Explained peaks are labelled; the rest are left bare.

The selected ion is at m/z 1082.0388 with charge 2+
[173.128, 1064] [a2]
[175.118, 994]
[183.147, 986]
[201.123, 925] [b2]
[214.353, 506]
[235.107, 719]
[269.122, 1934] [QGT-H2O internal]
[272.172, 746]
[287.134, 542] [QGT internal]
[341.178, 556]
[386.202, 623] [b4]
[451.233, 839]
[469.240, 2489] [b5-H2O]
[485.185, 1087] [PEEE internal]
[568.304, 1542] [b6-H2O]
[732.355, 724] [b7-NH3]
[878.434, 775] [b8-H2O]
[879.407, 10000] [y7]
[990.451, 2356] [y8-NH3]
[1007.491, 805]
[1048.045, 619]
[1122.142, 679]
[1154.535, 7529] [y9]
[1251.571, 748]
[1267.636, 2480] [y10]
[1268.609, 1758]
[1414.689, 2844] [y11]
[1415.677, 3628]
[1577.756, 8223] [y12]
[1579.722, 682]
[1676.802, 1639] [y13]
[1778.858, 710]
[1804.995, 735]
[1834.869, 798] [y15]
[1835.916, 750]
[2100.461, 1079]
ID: SLQGTVYFIFQPEEETFK [99%]
Modifications: none; Chemical formula: C102H147N21O31; Mass error: +2.7 ppm; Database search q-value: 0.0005; From protein: Amidohydrolase peptidase family M20D (Fjoh_4603, A5FB23); Residues: 154-171; Stretches of unproven order: S1-L2, F10-Q11, P12-K18

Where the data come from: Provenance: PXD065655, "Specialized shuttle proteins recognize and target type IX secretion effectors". Organism of origin: Flavobacterium johnsoniae. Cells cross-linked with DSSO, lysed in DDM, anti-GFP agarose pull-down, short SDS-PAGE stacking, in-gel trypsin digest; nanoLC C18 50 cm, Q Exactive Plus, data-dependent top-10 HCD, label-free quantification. Conditions of this sample: strain: CJ1827 (streptomycin-resistant derivative of ATCC 17061); material: cell lysate; medium: Casitone Yeast Extract (CYE); extract: anti-GFP co-immunoprecipitation after DSSO cross-linking. Enzyme used for proteolysis: trypsin. Instrument | Q Exactive Plus. The peak lists were processed by MaxQuant, which moves fragments of known charge to their 1+ m/z.